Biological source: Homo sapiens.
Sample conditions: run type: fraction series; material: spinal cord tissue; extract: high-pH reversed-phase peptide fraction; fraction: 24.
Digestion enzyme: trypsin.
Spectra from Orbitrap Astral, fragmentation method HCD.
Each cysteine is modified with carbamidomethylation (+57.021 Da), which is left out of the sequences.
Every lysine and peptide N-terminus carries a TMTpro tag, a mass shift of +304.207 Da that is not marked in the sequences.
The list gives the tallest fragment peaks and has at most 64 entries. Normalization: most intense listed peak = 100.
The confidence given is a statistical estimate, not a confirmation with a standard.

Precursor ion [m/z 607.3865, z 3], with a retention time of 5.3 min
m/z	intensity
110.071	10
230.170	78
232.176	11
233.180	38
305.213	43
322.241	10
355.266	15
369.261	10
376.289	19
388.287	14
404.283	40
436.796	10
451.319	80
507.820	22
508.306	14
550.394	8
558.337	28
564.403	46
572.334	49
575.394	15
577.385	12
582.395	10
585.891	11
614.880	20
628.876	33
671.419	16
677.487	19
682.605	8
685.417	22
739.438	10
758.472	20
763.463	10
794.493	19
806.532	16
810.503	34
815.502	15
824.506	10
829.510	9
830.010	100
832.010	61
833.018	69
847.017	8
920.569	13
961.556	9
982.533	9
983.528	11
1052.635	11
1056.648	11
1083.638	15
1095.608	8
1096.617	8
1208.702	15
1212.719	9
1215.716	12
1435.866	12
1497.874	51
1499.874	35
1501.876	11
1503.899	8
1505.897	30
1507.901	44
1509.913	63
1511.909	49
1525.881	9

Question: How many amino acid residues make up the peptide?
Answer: Length: 7 residues.

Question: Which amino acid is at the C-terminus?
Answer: Lysine, written K.

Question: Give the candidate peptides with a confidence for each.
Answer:
  KYNELLK [firm, 99%]

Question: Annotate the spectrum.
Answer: 451.319 y1, 564.403 y2, 677.487 y3, 806.532 y4, 920.569 y5, 1083.638 y6, 369.261 b1(2+), 507.820 b3(2+), 572.334 b4(2+), 628.876 b5(2+), 685.417 b6(2+), 305.213 tag ion

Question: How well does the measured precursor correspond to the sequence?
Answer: The deviation from the calculated m/z of 607.3869 is -0.7 ppm.

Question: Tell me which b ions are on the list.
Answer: b1, b3, b4, b5 and b6.